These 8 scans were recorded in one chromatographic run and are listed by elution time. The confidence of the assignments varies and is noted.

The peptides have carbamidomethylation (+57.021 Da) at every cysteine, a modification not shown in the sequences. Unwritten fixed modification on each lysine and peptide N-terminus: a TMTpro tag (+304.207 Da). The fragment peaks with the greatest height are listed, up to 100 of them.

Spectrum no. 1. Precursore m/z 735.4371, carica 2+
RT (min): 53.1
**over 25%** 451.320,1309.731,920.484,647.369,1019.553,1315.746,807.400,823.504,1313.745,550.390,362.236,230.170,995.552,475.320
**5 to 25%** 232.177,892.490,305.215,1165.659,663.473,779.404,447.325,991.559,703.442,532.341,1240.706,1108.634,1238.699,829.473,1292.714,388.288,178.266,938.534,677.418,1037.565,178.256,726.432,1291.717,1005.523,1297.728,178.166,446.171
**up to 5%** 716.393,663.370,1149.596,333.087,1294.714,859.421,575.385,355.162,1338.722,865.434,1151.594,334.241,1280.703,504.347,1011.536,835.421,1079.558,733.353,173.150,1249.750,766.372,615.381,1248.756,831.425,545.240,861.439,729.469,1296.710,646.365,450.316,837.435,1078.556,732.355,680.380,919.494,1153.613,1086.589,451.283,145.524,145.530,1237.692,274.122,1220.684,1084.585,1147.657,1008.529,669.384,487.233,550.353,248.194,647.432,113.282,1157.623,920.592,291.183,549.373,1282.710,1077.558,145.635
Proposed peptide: GLGDCLVK
ID confidence: 0.99
Matched intensity: 57% | Protein match: ADP/ATP translocase 2 (Slc25a5, P51881)
Fragment ions: 451.320 -> y1, 920.484 -> b6, 647.369 -> b4, 1019.553 -> b7, 807.400 -> b5, 823.504 -> y4, 550.390 -> y2, 362.236 -> b1, 995.552 -> y6, 475.320 -> b2, 892.490 -> a6, 305.215 -> intact tag, 663.473 -> y3, 779.404 -> a5, 447.325 -> a2, 991.559 -> a7, 532.341 -> b3, 1108.634 -> y7, 938.534 -> y5, 726.432 -> p-H2O++, 446.171 -> internal-LGDC, 333.087 -> internal-GDC, 334.241 -> a1, 504.347 -> a3, 274.122 -> internal-CL

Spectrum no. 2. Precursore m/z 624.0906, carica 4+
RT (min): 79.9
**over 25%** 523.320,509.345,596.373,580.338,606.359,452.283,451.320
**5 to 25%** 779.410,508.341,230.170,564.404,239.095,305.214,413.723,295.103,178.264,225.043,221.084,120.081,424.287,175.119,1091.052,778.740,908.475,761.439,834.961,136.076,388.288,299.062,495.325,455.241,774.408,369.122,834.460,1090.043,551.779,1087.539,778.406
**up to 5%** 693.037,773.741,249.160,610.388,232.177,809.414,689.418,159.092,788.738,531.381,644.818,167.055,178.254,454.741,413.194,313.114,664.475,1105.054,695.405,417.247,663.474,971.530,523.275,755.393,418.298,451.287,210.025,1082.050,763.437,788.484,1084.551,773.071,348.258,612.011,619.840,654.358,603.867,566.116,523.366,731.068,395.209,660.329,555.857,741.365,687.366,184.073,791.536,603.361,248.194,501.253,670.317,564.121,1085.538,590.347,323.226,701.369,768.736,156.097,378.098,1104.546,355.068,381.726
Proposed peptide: RYSDFEWLKNELER
ID confidence: 0.35
Fragment ions: 305.214 -> intact tag, 413.723 -> b4++, 120.081 -> imm(F), 175.119 -> y1, 834.961 -> y10++ M+1, 136.076 -> imm(Y), 834.460 -> y10++, 551.779 -> b6++, 693.037 -> b11+++, 773.741 -> b13+++, 809.414 -> b4-NH3, 159.092 -> imm(W), 644.818 -> b7++, 417.247 -> y3, 1084.551 -> b6-H2O, 612.011 -> b9+++, 619.840 -> p-NH3++++, 603.867 -> y7++ M+1, 660.329 -> y5, 603.361 -> y7++, 1085.538 -> b6-NH3, 701.369 -> b8++

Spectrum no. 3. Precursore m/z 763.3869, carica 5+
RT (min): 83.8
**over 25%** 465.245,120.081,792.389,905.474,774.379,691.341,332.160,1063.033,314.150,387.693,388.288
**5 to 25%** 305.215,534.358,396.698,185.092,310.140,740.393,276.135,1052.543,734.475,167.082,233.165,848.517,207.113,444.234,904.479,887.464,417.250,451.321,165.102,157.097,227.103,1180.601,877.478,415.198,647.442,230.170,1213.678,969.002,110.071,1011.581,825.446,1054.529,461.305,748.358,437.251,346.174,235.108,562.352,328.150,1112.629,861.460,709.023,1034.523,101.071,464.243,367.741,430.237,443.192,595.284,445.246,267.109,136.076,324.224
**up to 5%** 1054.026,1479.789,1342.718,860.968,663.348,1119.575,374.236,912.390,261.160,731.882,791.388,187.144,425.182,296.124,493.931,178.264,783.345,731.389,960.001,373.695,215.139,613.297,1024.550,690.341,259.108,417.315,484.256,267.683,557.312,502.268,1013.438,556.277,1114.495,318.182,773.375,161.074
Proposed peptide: CPETLFQPSFIGMESAGIHETTYNSIM[Oxidation]K
ID confidence: 0.75
Also possible: CPETLFQPSFIGM[Oxidation]ESAGIHETTYNSIMK (prob. 0.15)
The fragments leave the site open.
Fragment ions (best match): 465.245 -> b1, 120.081 -> imm(F), 792.389 -> b4, 905.474 -> b5, 774.379 -> b4-H2O, 691.341 -> b3, 332.160 -> internal-PSF, 314.150 -> internal-PSF-H2O, 305.215 -> intact tag, 534.358 -> y2-CH4SO, 310.140 -> internal-PET-H2O, 1052.543 -> b6, 734.475 -> y4-CH4SO, 848.517 -> y5-CH4SO, 887.464 -> b5-H2O, 451.321 -> y1, 1180.601 -> b7, 877.478 -> a5, 647.442 -> y3-CH4SO, 1213.678 -> y8-CH4SO, 110.071 -> imm(H), 1011.581 -> y6-CH4SO, 437.251 -> a1, 328.150 -> internal-PET, 1112.629 -> y7-CH4SO, 1034.523 -> b6-H2O, 101.071 -> imm(Q), 445.246 -> internal-PSFI, 136.076 -> imm(Y), 1342.718 -> y9-CH4SO, 663.348 -> a3, 1024.550 -> a6, 502.268 -> internal-PSFIG, 318.182 -> internal-FIG

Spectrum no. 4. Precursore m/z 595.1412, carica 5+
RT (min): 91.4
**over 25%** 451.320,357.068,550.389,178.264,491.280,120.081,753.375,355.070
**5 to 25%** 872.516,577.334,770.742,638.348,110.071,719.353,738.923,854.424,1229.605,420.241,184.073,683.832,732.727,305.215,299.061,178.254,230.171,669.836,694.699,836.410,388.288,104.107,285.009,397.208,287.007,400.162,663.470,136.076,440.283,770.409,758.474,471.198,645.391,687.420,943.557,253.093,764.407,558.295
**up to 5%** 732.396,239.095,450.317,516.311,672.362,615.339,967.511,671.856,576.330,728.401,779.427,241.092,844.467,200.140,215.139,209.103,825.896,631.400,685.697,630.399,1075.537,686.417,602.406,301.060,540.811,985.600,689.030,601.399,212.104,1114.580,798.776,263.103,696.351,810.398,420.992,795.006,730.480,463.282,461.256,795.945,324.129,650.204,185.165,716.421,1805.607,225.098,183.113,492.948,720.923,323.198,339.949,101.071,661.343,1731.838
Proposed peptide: DAFDTLFDHAPDKLNLVK
ID confidence: 0.99
Matched intensity: 52% | Protein match: Beta-parvin (Parvb, Q9ES46)
Fragment ions: 451.320 -> y1, 550.389 -> y2, 491.280 -> b2, 120.081 -> imm(F), 753.375 -> b4, 872.516 -> internal-PDKLN, 638.348 -> b3, 110.071 -> imm(H), 719.353 -> b10++, 854.424 -> b5, 1229.605 -> b8, 420.241 -> b1, 683.832 -> b9++, 732.727 -> b14+++ M+1, 305.215 -> intact tag, 694.699 -> b13+++, 836.410 -> b5-H2O, 400.162 -> internal-FDH, 663.470 -> y3, 770.409 -> b15+++, 758.474 -> internal-PDKL, 471.198 -> internal-FDHA, 645.391 -> internal-PDK, 253.093 -> internal-DH, 732.396 -> b14+++, 967.511 -> b6, 215.139 -> internal-TL, 209.103 -> internal-HA, 985.600 -> internal-PDKLNL, 1114.580 -> b7, 263.103 -> internal-FD, 795.006 -> y9-NH3++, 463.282 -> a2, 324.129 -> internal-DHA, 225.098 -> internal-DH-CO

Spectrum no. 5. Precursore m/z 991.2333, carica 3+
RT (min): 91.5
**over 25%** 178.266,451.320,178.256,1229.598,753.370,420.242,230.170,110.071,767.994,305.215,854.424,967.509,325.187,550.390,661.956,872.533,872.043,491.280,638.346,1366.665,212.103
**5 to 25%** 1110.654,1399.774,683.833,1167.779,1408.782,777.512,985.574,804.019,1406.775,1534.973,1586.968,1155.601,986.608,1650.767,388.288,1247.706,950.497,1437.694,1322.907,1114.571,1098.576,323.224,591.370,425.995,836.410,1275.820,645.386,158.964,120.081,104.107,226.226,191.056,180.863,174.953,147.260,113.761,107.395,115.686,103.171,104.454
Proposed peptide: DAFDTLFDHAPDKLNLVK
ID confidence: 0.99
Matched intensity: 53% | Protein match: Beta-parvin (Parvb, Q9ES46)
Fragment ions: 451.320 -> y1, 1229.598 -> b8, 753.370 -> b4, 420.242 -> b1, 110.071 -> imm(H), 767.994 -> y8++, 305.215 -> intact tag, 854.424 -> b5, 967.509 -> b6, 550.390 -> y2, 661.956 -> y6++, 872.043 -> y10++, 491.280 -> b2, 638.346 -> b3, 1366.665 -> b9, 683.833 -> b9++, 777.512 -> y4, 1534.973 -> y8, 1437.694 -> b10, 1322.907 -> y6, 1114.571 -> b7, 836.410 -> b5-H2O, 645.386 -> internal-PDK, 120.081 -> imm(F)

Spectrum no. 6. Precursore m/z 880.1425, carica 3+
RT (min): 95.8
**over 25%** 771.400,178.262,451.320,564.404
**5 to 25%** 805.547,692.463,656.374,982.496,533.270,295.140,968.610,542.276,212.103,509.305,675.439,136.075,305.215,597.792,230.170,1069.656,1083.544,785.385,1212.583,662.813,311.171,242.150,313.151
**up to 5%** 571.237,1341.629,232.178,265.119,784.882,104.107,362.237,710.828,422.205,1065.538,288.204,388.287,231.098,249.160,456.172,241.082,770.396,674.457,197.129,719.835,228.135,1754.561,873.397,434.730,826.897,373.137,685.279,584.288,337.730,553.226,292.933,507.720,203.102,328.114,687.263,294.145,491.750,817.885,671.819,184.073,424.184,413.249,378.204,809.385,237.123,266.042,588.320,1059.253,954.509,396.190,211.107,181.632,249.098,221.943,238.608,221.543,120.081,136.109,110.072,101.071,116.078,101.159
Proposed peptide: GFFDPNTEENLTYLQLK with an M+1 precursor
ID confidence: 0.90
Matched intensity: 64%
Fragment ions: 771.400 -> b4, 451.320 -> y1, 564.404 -> y2, 805.547 -> y4, 692.463 -> y3, 656.374 -> b3, 982.496 -> b6, 295.140 -> internal-PNT-H2O, 968.610 -> y5, 212.103 -> internal-PN, 509.305 -> b2, 675.439 -> y3-NH3, 136.075 -> imm(Y), 305.215 -> intact tag, 1069.656 -> y6, 1083.544 -> b7, 1212.583 -> b8, 242.150 -> internal-LQ, 313.151 -> internal-PNT, 571.237 -> internal-PNTEE, 1341.629 -> b9, 265.119 -> internal-TY, 362.237 -> b1, 1065.538 -> b7-H2O, 231.098 -> internal-TE, 674.457 -> y3-H2O, 228.135 -> internal-NL, 373.137 -> internal-EEN, 685.279 -> internal-PNTEEN, 203.102 -> internal-TE-CO, 378.204 -> internal-LTY, 237.123 -> internal-TY-CO, 120.081 -> imm(F), 101.071 -> imm(Q)

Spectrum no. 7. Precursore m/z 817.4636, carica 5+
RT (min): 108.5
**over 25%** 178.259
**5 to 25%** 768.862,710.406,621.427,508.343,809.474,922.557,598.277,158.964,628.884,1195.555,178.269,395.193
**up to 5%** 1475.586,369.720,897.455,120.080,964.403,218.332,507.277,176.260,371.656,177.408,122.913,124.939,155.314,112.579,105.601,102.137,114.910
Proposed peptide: YLEVIPFSDIKDEAGNNVLTPPEAIQLGK
ID confidence: 0.60
Fragment ions: 710.406 -> b3, 621.427 -> y3, 508.343 -> y2, 809.474 -> b4, 922.557 -> b5, 628.884 -> y9++, 395.193 -> internal-PPEA, 120.080 -> imm(F)

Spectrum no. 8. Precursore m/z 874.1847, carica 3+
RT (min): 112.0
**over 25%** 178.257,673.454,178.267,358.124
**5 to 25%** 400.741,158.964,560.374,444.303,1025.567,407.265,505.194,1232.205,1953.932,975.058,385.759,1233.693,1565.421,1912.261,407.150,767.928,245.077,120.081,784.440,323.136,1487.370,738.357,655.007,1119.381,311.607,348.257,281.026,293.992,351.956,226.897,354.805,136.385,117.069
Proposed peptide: ALALPPLVVEGIEVDQLDLRR
ID confidence: 0.60
Fragment ions: 673.454 -> b4, 400.741 -> y6++, 560.374 -> b3, 444.303 -> y3, 407.265 -> internal-PPLV, 348.257 -> a1

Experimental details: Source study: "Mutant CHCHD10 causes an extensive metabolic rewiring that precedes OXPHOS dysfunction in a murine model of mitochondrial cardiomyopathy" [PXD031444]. Organism(s): Mus musculus. Proteolytic enzyme: trypsin. MS instrument: Orbitrap Fusion Lumos | fragmentation: HCD.